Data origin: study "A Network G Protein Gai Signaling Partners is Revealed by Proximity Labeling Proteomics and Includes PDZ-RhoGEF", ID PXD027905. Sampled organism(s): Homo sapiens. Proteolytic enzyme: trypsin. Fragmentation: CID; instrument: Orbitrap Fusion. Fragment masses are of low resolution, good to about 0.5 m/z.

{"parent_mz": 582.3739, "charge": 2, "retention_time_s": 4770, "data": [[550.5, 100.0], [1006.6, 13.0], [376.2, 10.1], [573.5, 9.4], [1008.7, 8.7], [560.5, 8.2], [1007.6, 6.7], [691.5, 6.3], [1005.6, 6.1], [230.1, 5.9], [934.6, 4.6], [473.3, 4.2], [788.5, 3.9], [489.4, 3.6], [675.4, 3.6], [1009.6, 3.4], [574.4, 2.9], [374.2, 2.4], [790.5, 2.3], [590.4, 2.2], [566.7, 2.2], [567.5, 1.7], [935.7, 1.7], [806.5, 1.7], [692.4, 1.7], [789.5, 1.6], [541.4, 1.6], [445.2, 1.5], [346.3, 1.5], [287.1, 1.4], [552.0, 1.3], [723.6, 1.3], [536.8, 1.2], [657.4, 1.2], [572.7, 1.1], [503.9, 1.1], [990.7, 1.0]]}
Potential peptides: {"(+229.16)-GSVTTLK(+229.16)": "firm"}
Intensity explained: 23% | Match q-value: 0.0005 | Observed mass: 1162.733 Da
Peaks accounted for: 376.2 (y1); 489.4 (y2); 590.4 (y3); 691.5 (y4); 790.5 (y5); 374.2 (b2); 473.3 (b3); 675.4 (b5); 788.5 (b6); 657.4 (b5-18); 573.5 (p-18^2+); 692.4 (y4 13C); 789.5 (b6 13C)